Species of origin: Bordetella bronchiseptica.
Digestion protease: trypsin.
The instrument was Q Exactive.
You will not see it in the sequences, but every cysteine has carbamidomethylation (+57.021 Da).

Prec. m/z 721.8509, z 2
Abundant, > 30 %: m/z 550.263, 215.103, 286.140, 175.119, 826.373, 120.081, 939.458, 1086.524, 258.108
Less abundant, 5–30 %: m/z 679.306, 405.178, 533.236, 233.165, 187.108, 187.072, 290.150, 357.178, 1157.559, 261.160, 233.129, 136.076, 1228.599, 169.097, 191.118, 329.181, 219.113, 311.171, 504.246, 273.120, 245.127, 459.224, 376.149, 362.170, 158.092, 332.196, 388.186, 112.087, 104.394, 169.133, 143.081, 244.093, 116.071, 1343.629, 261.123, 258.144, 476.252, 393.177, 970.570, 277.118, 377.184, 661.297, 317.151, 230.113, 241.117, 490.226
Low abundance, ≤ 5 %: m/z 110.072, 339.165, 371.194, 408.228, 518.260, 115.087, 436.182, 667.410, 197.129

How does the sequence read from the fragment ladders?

The precursor has m/z 721.8509 and charge 2+, which gives a neutral mass of 1441.687 Da.

With water plus a proton (19.018) as the starting point, the y ladder from the C-terminus reads:
y1 175.119: +156.101 = R
y2 290.150: +115.031 = D
y4 550.263: +260.113 = possibly L/I + M(+15.99), or P + Y (order not shown)
y5 679.306: +129.043 = E
y6 826.373: +147.067 = F
y7 939.458: +113.085 = L/I
y8 1086.524: +147.066 = F
y9 1157.559: +71.035 = A
y10 1228.599: +71.040 = A
y11 1343.629: +115.030 = D
Subtracting the last y ion from MH+: 99.07 = V

Reading the b ions from the N-terminus, with a proton (1.007) as the start:
b2 215.103: +214.096 = possibly D + V (order not shown)
b3 286.140: +71.037 = A
b4 357.178: +71.038 = A
b5 504.246: +147.068 = F

So far the sequence reads VDAAFLFE<gap 260.113>DR, with masses in place of the unread parts. Leu and Ile weigh the same, so both are written L.

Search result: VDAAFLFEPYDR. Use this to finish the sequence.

PY weighs 260.116, for the gap of 260.113.
Peptide mass: 1441.688 Da (calculated).

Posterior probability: 99%
Fragment ions: 550.263 = y4; 215.103 = b2; 286.140 = b3; 175.119 = y1; 826.373 = y6; 120.081 = imm F; 939.458 = y7; 1086.524 = y8; 258.108 = internal DAA; 679.306 = y5; 405.178 = y6-NH3^2+; 533.236 = y4-NH3; 233.165 = internal FL-CO; 187.108 = a2; 187.072 = internal DA; 290.150 = y2; 357.178 = b4; 1157.559 = y9; 261.160 = internal FL; 233.129 = internal PY-CO; 136.076 = imm Y; 1228.599 = y10; 191.118 = internal AF-CO; 329.181 = a4; 219.113 = internal AF; 504.246 = b5; 273.120 = y2-NH3; 376.149 = internal PYD; 158.092 = y1-NH3; 332.196 = internal AFL; 112.087 = imm R-NH3; 143.081 = internal AA; 1343.629 = y11; 261.123 = internal PY; 258.144 = a3; 476.252 = a5; 277.118 = internal FE; 661.297 = y5-H2O; 339.165 = b4-H2O; 408.228 = internal FLF; 115.087 = internal AA-CO; 436.182 = y3-NH3